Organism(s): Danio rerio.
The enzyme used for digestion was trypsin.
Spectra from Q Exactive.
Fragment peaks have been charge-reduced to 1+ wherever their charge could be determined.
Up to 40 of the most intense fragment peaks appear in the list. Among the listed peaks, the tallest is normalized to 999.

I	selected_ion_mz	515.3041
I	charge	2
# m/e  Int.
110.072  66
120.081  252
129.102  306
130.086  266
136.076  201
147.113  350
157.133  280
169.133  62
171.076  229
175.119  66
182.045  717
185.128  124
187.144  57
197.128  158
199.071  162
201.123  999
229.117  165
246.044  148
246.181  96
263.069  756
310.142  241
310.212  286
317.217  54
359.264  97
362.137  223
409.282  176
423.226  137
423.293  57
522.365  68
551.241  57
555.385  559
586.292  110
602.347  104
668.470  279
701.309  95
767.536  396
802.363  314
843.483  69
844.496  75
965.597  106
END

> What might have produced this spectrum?
DM(+15.99)VLPVLVK
Reliability: 99%

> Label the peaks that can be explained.
- 263.069: b2
- 555.385: y5
- 767.536: y7
- 147.113: y1
- 129.102: y1-H2O
- 310.212: internal VLP
- 668.470: y6
- 130.086: y1-NH3
- 362.137: b3
- 409.282: internal VLPV
- 199.071: b2-CH4SO
- 359.264: y3
- 246.181: y2
- 423.293: internal LPVL

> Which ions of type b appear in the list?
b2 and b3.

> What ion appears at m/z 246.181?
That's y2 at m/z 246.181, in other words the last 2 residues (VK), charge 1+.